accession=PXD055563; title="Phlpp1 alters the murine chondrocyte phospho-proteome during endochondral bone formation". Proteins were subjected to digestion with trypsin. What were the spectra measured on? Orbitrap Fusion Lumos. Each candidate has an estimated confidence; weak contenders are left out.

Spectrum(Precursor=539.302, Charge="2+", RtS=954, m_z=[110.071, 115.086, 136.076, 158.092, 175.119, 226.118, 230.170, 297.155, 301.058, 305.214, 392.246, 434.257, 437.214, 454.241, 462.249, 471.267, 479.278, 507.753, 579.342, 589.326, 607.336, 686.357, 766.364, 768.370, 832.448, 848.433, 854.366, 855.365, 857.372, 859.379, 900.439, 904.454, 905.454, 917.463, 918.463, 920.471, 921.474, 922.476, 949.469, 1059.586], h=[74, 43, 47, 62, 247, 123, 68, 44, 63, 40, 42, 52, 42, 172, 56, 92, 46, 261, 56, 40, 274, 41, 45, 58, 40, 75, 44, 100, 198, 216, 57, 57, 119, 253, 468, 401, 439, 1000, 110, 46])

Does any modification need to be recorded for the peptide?
The answer is yes: a TMTpro tag on the N-terminus.

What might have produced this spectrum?
(tmtpro)-SSQQPAR
Conf.: secure, 98%
Other candidates: none

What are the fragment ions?
158.09: y1-NH3, 175.12: y1, 305.21: cleaved tag, 392.25: b1, 454.24: y4-NH3, 471.27: y4, 479.28: b2, 579.34: a3, 589.33: b3-H2O, 607.34: b3, 686.36: y6, 832.45: b5

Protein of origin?
Neuronal acetylcholine receptor subunit alpha-6 (Chrna6, Q9R0W9), residues 411 to 417.

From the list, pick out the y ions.
y1, y4 and y6.

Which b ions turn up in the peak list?
b1, b2, b3 and b5.

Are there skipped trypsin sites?
No.